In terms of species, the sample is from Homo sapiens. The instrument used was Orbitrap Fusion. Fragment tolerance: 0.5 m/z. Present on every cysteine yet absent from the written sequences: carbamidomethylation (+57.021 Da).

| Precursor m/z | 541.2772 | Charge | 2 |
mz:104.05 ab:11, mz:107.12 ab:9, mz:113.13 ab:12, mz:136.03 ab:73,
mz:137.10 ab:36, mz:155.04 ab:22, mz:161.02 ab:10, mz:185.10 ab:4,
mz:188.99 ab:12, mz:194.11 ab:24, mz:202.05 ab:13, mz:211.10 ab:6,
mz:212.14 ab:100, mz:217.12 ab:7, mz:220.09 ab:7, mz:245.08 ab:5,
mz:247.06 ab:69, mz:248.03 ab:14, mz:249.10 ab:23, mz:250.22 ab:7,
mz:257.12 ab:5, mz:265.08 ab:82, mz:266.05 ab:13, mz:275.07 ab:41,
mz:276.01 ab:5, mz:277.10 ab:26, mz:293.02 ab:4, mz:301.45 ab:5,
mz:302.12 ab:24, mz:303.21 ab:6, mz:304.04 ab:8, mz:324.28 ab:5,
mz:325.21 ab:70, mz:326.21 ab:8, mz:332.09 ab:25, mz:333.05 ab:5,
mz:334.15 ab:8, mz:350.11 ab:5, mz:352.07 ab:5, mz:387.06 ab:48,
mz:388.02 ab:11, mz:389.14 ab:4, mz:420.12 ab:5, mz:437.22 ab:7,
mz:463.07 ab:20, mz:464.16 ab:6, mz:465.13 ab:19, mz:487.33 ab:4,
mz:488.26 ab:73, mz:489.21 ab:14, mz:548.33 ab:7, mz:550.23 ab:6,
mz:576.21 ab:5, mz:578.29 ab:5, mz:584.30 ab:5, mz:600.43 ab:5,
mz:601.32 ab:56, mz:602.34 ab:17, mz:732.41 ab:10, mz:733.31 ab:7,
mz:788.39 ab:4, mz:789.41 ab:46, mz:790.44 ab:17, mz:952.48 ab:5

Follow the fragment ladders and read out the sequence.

Precursor m/z = 541.2772, charge = 2+, neutral mass = 1080.540 Da.

Reading from the C-terminal end, the y series starts at water plus a proton (19.018):
y ion 155.04: +136.02 = residues not identified by this step
y ion 212.14: +57.10 = G
y ion 325.21: +113.07 = L/I
y ion 488.26: +163.05 = Y
y ion 601.32: +113.06 = L/I
y ion 732.41: +131.09 = M
y ion 789.41: +57.00 = G
y ion 952.48: +163.07 = Y
From the last y ion up to MH+: 129.07 = E

b-ion ladder, read starting at the N-terminus, from a single proton (1.007):
b2 293.02: +292.01 = a gap that may be E + Y (this step gives no order)
b3 350.11: +57.09 = G

Combined: EYGMLYLG<136.02>. These steps give only the mass of each gap. L is written for L/I.

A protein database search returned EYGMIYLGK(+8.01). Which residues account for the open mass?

K(+8.01) weighs 136.109, for the gap of 136.02.
Total: 1080.541 Da calculated, 1080.540 Da from the precursor.

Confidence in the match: very high
Interpreted peaks: 155.04 is y1 | 212.14 is y2 | 325.21 is y3 | 488.26 is y4 | 601.32 is y5 | 732.41 is y6 | 789.41 is y7 | 952.48 is y8 | 293.02 is b2 | 350.11 is b3 | 194.11 is y2-H2O | 584.30 is y5-NH3 | 275.07 is b2-H2O | 332.09 is b3-H2O | 463.07 is b4-H2O | 576.21 is b5-H2O | 265.08 is a2 | 104.05 is imm M | 136.03 is imm Y | 464.16 is b4-H2O isotope | 489.21 is y4 isotope | 602.34 is y5 isotope | 790.44 is y7 isotope